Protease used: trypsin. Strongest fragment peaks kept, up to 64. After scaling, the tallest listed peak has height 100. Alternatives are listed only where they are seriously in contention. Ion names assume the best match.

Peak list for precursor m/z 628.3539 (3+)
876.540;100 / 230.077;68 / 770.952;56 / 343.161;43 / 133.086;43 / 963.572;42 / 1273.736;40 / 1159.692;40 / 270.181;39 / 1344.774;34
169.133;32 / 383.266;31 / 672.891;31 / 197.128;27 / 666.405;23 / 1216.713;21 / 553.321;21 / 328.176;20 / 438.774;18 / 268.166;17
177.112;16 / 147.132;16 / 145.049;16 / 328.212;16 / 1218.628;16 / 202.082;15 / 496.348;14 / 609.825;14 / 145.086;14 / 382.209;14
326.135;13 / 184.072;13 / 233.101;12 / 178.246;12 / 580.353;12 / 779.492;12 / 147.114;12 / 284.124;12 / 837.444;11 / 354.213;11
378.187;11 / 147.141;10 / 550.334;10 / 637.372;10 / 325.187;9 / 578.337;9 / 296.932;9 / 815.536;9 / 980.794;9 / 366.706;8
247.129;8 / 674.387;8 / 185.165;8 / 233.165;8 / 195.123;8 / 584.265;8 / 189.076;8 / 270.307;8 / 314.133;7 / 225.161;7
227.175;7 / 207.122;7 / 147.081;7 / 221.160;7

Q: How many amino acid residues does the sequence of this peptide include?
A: A total of 18 residues.

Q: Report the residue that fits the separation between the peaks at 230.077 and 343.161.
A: The difference is 113.084, which corresponds to leucine or isoleucine (L/I), residue mass 113.084.

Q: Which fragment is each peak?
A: 553.321 y4; 666.405 y5; 779.492 y6; 876.540 y7; 438.774 y7++; 963.572 y8; 1159.692 y10; 580.353 y10++; 1216.713 y11; 1273.736 y12; 637.372 y12++; 1344.774 y13; 672.891 y13++; 770.952 y15++; 230.077 b2; 343.161 b3; 326.135 b3-NH3; 202.082 a2; 169.133 int PV-CO; 197.128 int PV; 227.175 int IL; 268.166 int PVA; 325.187 int PVAG; 382.209 int PVAGG

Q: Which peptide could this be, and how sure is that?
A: NDLPVAGGPVSPILQLHR (very high)